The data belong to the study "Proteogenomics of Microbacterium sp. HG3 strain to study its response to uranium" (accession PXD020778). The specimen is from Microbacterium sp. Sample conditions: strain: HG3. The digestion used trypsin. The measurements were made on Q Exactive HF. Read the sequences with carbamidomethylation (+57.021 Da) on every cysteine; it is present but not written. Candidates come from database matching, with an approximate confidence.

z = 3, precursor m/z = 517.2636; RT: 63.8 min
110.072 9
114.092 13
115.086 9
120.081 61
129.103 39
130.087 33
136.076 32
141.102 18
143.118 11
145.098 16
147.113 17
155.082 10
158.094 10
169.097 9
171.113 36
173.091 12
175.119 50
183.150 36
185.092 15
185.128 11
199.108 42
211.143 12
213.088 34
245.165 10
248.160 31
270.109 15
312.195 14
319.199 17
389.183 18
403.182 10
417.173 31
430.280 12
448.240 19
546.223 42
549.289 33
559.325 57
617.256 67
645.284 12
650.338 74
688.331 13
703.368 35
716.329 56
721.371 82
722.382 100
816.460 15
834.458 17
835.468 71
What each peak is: 147.113 = y1 +K, 248.160 = y2 +T, 319.199 = y3 +A, 448.240 = y4 +E, 549.289 = y5 +T, 650.338 = y6 +T, 721.371 = y7 +A, 834.458 = y8 +L, 169.097 = b2 +AP, 617.256 = b6, 716.329 = b7 +V, 129.103 = y1-H2O, 130.087 = y1-NH3, 703.368 = y7-H2O, 141.102 = a2, 688.331 = a7, 145.098 = int. AT-CO, 155.082 = int. AT-H2O, 173.091 = int. AT, 185.092 = int. PD-CO, 185.128 = int. LA, 213.088 = int. PD, 270.109 = int. PDG, 403.182 = int. ATTE, 546.223 = int. PDGFE, 645.284 = int. PDGFEV, 120.081 = immonium F
Rank 1: APDGFEVLATTEATK, probability 99%
Mods: none | Molecular formula: C68H108N16O25 | Error: +1.2 ppm | Share of listed intensity explained: 58% | Bonds covered: 10 of 14 | Observed mass: 1548.769 Da